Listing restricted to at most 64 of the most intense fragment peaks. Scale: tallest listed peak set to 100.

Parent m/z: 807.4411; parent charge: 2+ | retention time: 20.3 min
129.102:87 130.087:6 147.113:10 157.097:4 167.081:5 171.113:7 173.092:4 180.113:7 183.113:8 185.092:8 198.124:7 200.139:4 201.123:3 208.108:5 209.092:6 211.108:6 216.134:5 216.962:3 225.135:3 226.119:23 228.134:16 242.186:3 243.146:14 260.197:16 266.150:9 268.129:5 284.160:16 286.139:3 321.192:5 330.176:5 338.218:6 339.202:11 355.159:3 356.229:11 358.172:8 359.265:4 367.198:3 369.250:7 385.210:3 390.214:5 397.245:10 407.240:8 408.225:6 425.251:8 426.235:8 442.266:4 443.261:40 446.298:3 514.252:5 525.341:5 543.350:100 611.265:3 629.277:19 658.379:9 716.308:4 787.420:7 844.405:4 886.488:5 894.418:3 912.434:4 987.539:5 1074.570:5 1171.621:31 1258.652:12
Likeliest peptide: LNKSPSTVEDPSVLK (near certain)
Theoretical neutral mass: 1612.8672 Da
Share of listed intensity explained: 81%
Bonds covered: 13 of 14
Fragment ions:
y_1 +K 147.113
y_2 +L 260.197
y_3 +V 359.265
y_4 +S 446.298
y_5 +P 543.350
y_6 +D 658.379
y_7 +E 787.420
y_8 +V 886.488
y_9 +T 987.539
y_10 +S 1074.570
y_11 +P 1171.621
y_12 +S 1258.652
b_2 +LN 228.134
b_3 +K 356.229
b_4 +S 443.261
y_1-H2O 129.102
y_1-NH3 130.087
y_2-H2O 242.186
y_5-H2O 525.341
y_7-H2O²⁺ 385.210
b_2-NH3 211.108
b_3-H2O 338.218
b_3-NH3 339.202
b_4-H2O 425.251
b_4-NH3 426.235
a_2 200.139
int(SP-CO) 157.097
int(SP-H2O) 167.081
int(TV-H2O) 183.113
int(SP) 185.092
int(KS-H2O) 198.124
int(TV) 201.123
int(KS) 216.134
int(NK) 243.146
int(PSV-H2O) 266.150
int(PST-H2O) 268.129
int(PSV) 284.160
int(PST) 286.139
int(NKS) 330.176
int(PSVL) 397.245
int(PSTVE) 514.252
int(PSTVED) 629.277

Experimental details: Experimental condition: organism: Alternaria alternata; material: resting conidia. Protease for the digest: trypsin. Mass spectrometer: Q Exactive.